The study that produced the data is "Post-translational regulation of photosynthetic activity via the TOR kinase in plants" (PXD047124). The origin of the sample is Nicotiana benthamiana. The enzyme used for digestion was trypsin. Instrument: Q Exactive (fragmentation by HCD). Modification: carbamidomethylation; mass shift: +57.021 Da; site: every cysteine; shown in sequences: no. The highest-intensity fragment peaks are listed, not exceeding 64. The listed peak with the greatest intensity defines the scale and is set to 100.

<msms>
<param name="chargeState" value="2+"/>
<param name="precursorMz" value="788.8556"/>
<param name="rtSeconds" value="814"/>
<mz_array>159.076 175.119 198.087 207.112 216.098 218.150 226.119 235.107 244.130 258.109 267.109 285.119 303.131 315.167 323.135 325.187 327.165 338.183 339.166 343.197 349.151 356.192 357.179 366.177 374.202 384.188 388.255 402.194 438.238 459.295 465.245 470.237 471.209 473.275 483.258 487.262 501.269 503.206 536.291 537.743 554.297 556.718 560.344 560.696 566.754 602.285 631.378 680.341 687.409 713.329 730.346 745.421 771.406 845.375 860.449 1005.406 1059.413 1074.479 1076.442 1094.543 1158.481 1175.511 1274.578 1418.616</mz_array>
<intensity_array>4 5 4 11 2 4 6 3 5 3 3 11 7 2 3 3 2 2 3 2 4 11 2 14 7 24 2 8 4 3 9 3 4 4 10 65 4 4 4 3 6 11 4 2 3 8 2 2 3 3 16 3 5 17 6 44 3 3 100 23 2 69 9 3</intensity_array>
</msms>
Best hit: GTGSVVACDQDPNTR
Conf.: confident
PTMs: only the fixed ones; Calculated monoisotopic mass: 1575.6947 Da; Intensity explained: 72%; Backbone bonds with an ion: 11 of 14; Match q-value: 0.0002; Observed mass: 1575.697 Da
What each peak is: 159.076 [b2]; 175.119 [y1]; 198.087 [b3-18]; 216.098 [b3]; 226.119 [GSV-18 internal]; 244.130 [GSV internal]; 285.119 [b4-18]; 303.131 [b4]; 343.197 [GSVV internal]; 374.202 [a5]; 384.188 [b5-18]; 402.194 [b5]; 470.237 [y4-17]; 473.275 [a6]; 483.258 [b6-18]; 487.262 [y4]; 501.269 [b6]; 503.206 [y8^2]; 554.297 [b7-18]; 602.285 [y5]; 730.346 [y6]; 845.375 [y7]; 1005.406 [y8]; 1059.413 [y9-17]; 1076.442 [y9]; 1158.481 [y10-17]; 1175.511 [y10]; 1274.578 [y11]